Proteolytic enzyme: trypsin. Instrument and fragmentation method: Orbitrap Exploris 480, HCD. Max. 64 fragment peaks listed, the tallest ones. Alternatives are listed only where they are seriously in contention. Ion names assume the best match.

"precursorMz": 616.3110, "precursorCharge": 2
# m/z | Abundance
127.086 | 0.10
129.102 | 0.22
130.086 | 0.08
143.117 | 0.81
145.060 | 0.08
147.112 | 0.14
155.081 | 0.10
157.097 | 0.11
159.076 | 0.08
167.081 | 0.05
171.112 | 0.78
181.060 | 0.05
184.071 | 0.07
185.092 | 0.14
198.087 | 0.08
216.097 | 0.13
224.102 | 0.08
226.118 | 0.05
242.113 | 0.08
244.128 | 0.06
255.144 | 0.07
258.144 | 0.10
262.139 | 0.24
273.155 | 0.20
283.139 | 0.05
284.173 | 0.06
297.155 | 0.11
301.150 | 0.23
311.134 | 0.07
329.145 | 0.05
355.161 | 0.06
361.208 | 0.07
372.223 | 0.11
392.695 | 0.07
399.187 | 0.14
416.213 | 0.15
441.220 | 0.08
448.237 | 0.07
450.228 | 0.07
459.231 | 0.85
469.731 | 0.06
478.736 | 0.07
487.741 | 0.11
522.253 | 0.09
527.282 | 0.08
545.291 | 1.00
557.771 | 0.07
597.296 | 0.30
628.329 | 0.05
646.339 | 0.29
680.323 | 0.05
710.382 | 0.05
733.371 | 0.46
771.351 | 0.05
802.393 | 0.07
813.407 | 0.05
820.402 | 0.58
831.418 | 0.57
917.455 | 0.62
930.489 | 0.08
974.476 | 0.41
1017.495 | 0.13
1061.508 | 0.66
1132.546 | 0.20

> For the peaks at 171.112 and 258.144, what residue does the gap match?
Spacing 87.032 -> serine (S), residue mass 87.032.

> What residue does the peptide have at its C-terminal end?
The residue is lysine (K).

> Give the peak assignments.
| m/z | ion |
|---|---|
| 147.112 | y1 |
| 262.139 | y2 |
| 361.208 | y3 |
| 448.237 | y4 |
| 545.291 | y5 |
| 646.339 | y6 |
| 733.371 | y7 |
| 820.402 | y8 |
| 917.455 | y9 |
| 459.231 | y9++ |
| 974.476 | y10 |
| 487.741 | y10++ |
| 1061.508 | y11 |
| 1132.546 | y12 |
| 171.112 | b2 |
| 258.144 | b3 |
| 129.102 | y1-H2O |
| 130.086 | y1-NH3 |
| 244.128 | y2-H2O |
| 527.282 | y5-H2O |
| 628.329 | y6-H2O |
| 802.393 | y8-H2O |
| 450.228 | y9-H2O++ |
| 478.736 | y10-H2O++ |
| 522.253 | y11-H2O++ |
| 557.771 | y12-H2O++ |
| 297.155 | b4-H2O |
| 143.117 | a2 |
| 127.086 | internal GP-CO |
| 145.060 | internal SG |
| 155.081 | internal GP |
| 157.097 | internal PS-CO |
| 159.076 | internal AS |
| 167.081 | internal PS-H2O |
| 185.092 | internal PS |
| 198.087 | internal ASG-H2O |
| 216.097 | internal ASG |
| 224.102 | internal SGP-H2O |
| 242.113 | internal SGP |
| 329.145 | internal SGPS |
| 399.187 | internal PSVD |

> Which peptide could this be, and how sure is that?
1) VASGPSSTPSVDK (near certain)